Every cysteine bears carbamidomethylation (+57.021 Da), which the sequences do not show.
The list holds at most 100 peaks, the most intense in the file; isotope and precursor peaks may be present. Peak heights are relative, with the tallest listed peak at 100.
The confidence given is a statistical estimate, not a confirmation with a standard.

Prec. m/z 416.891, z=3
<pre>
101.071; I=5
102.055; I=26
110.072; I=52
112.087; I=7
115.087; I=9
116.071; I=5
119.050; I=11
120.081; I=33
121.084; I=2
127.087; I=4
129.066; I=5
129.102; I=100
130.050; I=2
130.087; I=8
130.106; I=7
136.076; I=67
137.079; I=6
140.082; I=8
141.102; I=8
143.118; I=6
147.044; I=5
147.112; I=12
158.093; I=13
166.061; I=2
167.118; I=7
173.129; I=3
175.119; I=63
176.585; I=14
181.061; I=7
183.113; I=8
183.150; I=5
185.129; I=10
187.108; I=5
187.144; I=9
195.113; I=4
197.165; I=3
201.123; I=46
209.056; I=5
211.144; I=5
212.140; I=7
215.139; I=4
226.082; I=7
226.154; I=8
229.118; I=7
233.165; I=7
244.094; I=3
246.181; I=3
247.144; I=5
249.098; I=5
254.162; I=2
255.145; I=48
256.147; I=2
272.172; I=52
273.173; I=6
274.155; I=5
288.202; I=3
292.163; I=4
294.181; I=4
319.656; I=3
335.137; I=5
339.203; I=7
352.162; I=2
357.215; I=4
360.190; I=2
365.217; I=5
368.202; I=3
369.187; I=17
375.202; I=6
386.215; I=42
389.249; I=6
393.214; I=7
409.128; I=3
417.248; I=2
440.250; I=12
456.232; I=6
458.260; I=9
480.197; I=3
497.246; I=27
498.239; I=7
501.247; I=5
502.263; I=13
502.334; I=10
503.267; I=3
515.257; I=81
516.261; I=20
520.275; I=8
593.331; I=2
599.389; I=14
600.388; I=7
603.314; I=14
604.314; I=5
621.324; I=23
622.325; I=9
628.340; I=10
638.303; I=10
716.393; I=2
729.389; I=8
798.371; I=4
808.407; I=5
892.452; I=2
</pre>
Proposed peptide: DLKYTIENPR
Posterior probability: 0.99
Modifications: none
Molecular formula: C55H89N15O18
Calculated monoisotopic mass: 1247.6510 Da
Intensity explained: 57%
Cleavages seen: 8 of 9
Order taken from the database: D1-L2
Marked peaks: {"102.055": "Imm-E", "112.087": "Imm-R-NH3", "136.076": "Imm-Y", "137.079": "Imm-Y isotope", "158.093": "y1-NH3+", "175.119": "y1+", "187.144": "internal TI-CO", "201.123": "a2+", "215.139": "internal TI", "226.082": "internal EN-H2O", "229.118": "b2+", "244.094": "internal EN", "254.162": "y2-H2O+", "255.145": "y2-NH3+", "256.147": "y2-NH3+ isotope", "272.172": "y2+", "273.173": "y2+ isotope", "292.163": "internal KY", "339.203": "b3-H2O+", "357.215": "b3+", "368.202": "y3-H2O+", "369.187": "y3-NH3+", "375.202": "internal KYT-H2O", "386.215": "y3+", "393.214": "internal KYT", "497.246": "y4-H2O+", "502.263": "b4-H2O+", "503.267": "b4-H2O+ isotope", "515.257": "y4+", "516.261": "y4+ isotope", "520.275": "b4+", "593.331": "a5+", "603.314": "b5-H2O+", "604.314": "b5-H2O+ isotope", "621.324": "b5+", "622.325": "b5+ isotope", "628.340": "y5+", "716.393": "b6-H2O+", "729.389": "y6+", "892.452": "y7+"}

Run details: The sample material stems from Homo sapiens. Sample conditions: material: primary fibroblasts; treatment: interleukin 1-beta; extract: cytoplasmic fraction; method: Q Exactive, data-dependent, label-free. The proteins underwent trypsin digestion. Peptide fragmentation: HCD.